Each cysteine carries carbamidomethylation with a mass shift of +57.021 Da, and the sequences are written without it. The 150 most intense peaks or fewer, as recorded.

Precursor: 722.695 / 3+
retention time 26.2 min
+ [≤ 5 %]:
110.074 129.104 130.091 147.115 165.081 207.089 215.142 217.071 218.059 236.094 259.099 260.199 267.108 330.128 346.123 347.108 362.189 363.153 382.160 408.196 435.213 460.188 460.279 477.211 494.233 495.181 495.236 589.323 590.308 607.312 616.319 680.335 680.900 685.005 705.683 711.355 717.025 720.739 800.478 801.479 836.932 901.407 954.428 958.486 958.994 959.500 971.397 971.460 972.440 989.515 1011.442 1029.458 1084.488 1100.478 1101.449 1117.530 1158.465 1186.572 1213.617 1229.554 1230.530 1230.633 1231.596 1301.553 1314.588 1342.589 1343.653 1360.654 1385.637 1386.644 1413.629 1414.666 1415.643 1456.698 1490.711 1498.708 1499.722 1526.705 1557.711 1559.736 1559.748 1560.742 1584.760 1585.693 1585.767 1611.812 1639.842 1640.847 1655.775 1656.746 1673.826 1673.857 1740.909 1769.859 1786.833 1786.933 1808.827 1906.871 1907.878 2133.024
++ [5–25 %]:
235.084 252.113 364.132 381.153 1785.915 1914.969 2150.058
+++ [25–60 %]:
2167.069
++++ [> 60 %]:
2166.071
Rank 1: NHEILAEEIQERDEEALK
Certainty: near certain, 99%
Formula: C91H148N26O35
Calculated mass: 2165.0600 Da
Intensity explained: 75%
Cleavages seen: 11 of 17
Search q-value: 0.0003
Measured neutral mass: 2165.063 Da
Order taken from the database: N1-H2, A6-E7, Q10-D13, E15-A16
Marked peaks: 147.12 (y(1)) | 260.20 (y(2)) | 460.28 (y(4)) | 589.32 (y(5)) | 1117.53 (y(9)) | 1230.63 (y(10)) | 680.34 (y(11)^2+) | 1559.74 (y(13)) | 836.93 (y(14)^2+) | 1785.92 (y(15)) | 1914.97 (y(16)) | 252.11 (b(2)) | 381.15 (b(3)) | 494.23 (b(4)) | 607.31 (b(5)) | 1906.87 (b(16)) | 129.10 (y(1)-H2O) | 971.46 (y(8)-H2O) | 1213.62 (y(10)-NH3) | 235.08 (b(2)-NH3) | 364.13 (b(3)-NH3) | 477.21 (b(4)-NH3) | 717.03 (p-NH3^3+) | 2166.07 (p) | 330.13 (internal-AEE) | 110.07 (immonium H) | 382.16 (b(3) M+1) | 495.24 (b(4) M+1) | 1560.74 (y(13) M+1) | 1786.93 (y(15) M+1) | 1907.88 (b(16) M+1) | 2167.07 (p M+1)

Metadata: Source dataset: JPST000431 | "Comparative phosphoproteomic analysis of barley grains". Experimental condition: organism: Hordeum vulgare; material: seed embryo; extract: phosphopeptide enrichment (HAMMOC). Digestion: trypsin. Data were collected on TripleTOF 5600.